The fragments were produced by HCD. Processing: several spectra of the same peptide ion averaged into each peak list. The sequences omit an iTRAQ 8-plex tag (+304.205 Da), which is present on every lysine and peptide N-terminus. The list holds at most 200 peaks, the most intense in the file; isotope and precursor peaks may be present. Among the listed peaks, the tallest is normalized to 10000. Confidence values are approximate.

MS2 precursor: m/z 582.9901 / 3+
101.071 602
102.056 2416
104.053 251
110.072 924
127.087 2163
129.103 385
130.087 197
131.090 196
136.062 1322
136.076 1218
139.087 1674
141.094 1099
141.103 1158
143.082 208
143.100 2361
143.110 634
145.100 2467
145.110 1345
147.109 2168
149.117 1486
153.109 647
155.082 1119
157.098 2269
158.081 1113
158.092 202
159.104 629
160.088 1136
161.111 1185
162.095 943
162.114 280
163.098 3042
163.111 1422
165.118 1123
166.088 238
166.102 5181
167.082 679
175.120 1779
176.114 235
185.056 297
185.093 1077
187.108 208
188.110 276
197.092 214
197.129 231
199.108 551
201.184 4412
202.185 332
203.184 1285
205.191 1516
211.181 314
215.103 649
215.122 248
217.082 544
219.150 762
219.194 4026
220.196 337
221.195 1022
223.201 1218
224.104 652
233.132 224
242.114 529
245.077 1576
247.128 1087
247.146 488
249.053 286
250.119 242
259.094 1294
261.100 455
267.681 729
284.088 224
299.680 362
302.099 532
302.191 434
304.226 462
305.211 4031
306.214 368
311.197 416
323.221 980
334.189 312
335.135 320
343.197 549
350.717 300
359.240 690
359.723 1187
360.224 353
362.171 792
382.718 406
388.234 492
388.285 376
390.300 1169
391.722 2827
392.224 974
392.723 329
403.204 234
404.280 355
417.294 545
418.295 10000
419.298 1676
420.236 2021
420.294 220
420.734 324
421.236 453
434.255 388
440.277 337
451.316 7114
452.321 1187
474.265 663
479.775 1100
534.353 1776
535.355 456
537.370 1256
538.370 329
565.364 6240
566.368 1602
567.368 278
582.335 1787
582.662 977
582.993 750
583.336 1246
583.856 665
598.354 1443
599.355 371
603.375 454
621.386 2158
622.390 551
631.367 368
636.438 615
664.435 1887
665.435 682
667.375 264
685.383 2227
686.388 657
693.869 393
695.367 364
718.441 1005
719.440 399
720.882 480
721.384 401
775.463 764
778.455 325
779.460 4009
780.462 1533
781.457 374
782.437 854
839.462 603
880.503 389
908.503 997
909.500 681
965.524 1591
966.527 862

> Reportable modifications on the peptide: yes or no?
Yes: oxidation on M9.

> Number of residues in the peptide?
The peptide is 10 residues long.

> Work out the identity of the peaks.
451.316 = y1+ +K, 598.354 = y2+ +M[Oxidation], 299.680 = y2++, 685.383 = y3+ +S, 343.197 = y3++, 782.437 = y4+ +P, 391.722 = y4++, 839.462 = y5+ +G, 420.236 = y5++, 418.295 = b1+ +I, 565.364 = b2+ +F, 664.435 = b3+ +V, 779.460 = b4+ +D, 908.503 = b5+ +E, 965.524 = b6+ +G, 534.353 = y2-CH4SO+, 267.681 = y2-CH4SO++, 621.386 = y3-CH4SO+, 667.375 = y3-H2O+, 311.197 = y3-CH4SO++, 334.189 = y3-H2O++, 718.441 = y4-CH4SO+, 359.723 = y4-CH4SO++, 382.718 = y4-H2O++, 775.463 = y5-CH4SO+, 388.234 = y5-CH4SO++, 390.300 = a1+, 537.370 = a2+, 636.438 = a3+, 880.503 = a5+, 582.993 = prec+++, 224.104 = int. GPS-H2O, 242.114 = int. GPS, 284.088 = int. DEG-H2O, 302.099 = int. DEG, 362.171 = int. FVD, 102.056 = Imm-E, 104.053 = Imm-M, 305.211 = whole tag, 306.214 = whole tag isotope, 360.224 = y4-CH4SO++ isotope, 392.224 = y4++ isotope, 392.723 = y4++ 2nd isotope, 419.298 = b1+ isotope, 420.294 = b1+ 2nd isotope, 420.734 = y5++ isotope, 452.321 = y1+ isotope, 535.355 = y2-CH4SO+ isotope, 538.370 = a2+ isotope, 566.368 = b2+ isotope, 567.368 = b2+ 2nd isotope, 583.336 = prec+++ isotope, 599.355 = y2+ isotope, 622.390 = y3-CH4SO+ isotope, 665.435 = b3+ isotope, 686.388 = y3+ isotope, 719.440 = y4-CH4SO+ isotope, 780.462 = b4+ isotope, 781.457 = b4+ 2nd isotope, 909.500 = b5+ isotope, 966.527 = b6+ isotope

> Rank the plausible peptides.
IFVDEGPSM[Oxidation]K (prob. 99%)

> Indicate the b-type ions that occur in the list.
b1, b2, b3, b4, b5 and b6.

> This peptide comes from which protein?
Large ribosomal subunit protein uL22 (rplV, P61175), residues 74 to 83.